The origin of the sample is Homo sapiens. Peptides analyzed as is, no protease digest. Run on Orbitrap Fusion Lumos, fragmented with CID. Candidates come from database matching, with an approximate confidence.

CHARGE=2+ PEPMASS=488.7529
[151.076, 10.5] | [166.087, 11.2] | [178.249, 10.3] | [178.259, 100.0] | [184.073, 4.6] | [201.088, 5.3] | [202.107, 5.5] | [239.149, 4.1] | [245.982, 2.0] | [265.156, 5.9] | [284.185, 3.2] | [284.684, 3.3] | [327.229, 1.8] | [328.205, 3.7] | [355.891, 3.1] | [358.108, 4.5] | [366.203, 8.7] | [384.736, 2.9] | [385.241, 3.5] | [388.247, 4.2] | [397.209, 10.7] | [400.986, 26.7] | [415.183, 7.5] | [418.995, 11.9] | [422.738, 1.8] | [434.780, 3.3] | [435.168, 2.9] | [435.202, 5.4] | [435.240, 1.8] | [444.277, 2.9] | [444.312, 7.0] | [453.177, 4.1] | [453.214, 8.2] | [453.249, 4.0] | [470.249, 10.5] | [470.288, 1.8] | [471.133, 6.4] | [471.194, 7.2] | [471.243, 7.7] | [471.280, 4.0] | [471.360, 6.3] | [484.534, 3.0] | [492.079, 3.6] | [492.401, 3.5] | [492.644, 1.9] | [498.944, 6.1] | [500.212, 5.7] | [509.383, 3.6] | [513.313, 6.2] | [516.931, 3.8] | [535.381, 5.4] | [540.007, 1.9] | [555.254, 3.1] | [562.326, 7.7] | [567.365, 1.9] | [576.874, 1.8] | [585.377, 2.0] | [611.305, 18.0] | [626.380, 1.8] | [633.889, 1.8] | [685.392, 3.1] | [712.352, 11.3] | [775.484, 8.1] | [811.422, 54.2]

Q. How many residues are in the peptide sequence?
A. 9 residues long.

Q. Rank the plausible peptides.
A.
  AEVDPVTVF, secure, 99%

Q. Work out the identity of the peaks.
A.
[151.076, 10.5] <unassigned> | [166.087, 11.2] <y1> | [178.249, 10.3] <unassigned> | [178.259, 100.0] <unassigned> | [184.073, 4.6] <unassigned> | [201.088, 5.3] <b2> | [202.107, 5.5] <unassigned> | [239.149, 4.1] <unassigned> | [245.982, 2.0] <unassigned> | [265.156, 5.9] <y2> | [284.185, 3.2] <unassigned> | [284.684, 3.3] <unassigned> | [327.229, 1.8] <unassigned> | [328.205, 3.7] <unassigned> | [355.891, 3.1] <unassigned> | [358.108, 4.5] <unassigned> | [366.203, 8.7] <y3> | [384.736, 2.9] <unassigned> | [385.241, 3.5] <unassigned> | [388.247, 4.2] <unassigned> | [397.209, 10.7] <unassigned> | [400.986, 26.7] <unassigned> | [415.183, 7.5] <b4> | [418.995, 11.9] <unassigned> | [422.738, 1.8] <unassigned> | [434.780, 3.3] <unassigned> | [435.168, 2.9] <unassigned> | [435.202, 5.4] <unassigned> | [435.240, 1.8] <unassigned> | [444.277, 2.9] <unassigned> | [444.312, 7.0] <unassigned> | [453.177, 4.1] <unassigned> | [453.214, 8.2] <unassigned> | [453.249, 4.0] <unassigned> | [470.249, 10.5] <unassigned> | [470.288, 1.8] <unassigned> | [471.133, 6.4] <unassigned> | [471.194, 7.2] <unassigned> | [471.243, 7.7] <unassigned> | [471.280, 4.0] <unassigned> | [471.360, 6.3] <unassigned> | [484.534, 3.0] <unassigned> | [492.079, 3.6] <unassigned> | [492.401, 3.5] <unassigned> | [492.644, 1.9] <unassigned> | [498.944, 6.1] <unassigned> | [500.212, 5.7] <unassigned> | [509.383, 3.6] <unassigned> | [513.313, 6.2] <unassigned> | [516.931, 3.8] <unassigned> | [535.381, 5.4] <unassigned> | [540.007, 1.9] <unassigned> | [555.254, 3.1] <unassigned> | [562.326, 7.7] <y5> | [567.365, 1.9] <unassigned> | [576.874, 1.8] <unassigned> | [585.377, 2.0] <unassigned> | [611.305, 18.0] <b6> | [626.380, 1.8] <unassigned> | [633.889, 1.8] <unassigned> | [685.392, 3.1] <unassigned> | [712.352, 11.3] <b7> | [775.484, 8.1] <unassigned> | [811.422, 54.2] <b8>